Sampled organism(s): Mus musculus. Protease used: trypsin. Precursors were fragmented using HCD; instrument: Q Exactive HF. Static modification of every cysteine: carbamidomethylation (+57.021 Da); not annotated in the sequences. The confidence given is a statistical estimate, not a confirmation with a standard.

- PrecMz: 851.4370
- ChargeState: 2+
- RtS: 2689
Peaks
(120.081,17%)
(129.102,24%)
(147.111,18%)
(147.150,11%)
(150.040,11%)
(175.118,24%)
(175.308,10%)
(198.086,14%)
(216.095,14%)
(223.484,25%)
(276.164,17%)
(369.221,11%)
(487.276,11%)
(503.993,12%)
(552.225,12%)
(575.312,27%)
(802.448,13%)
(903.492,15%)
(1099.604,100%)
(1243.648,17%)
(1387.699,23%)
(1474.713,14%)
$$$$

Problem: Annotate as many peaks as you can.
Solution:
- 175.118: y1
- 276.164: y2
- 575.312: y5
- 903.492: y8
- 1099.604: y10
- 1243.648: y12
- 1387.699: y14
- 216.095: b2
- 198.086: b2-H2O

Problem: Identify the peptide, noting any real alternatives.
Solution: QSVGSGSPVQTVGLETR
Certainty: 0.99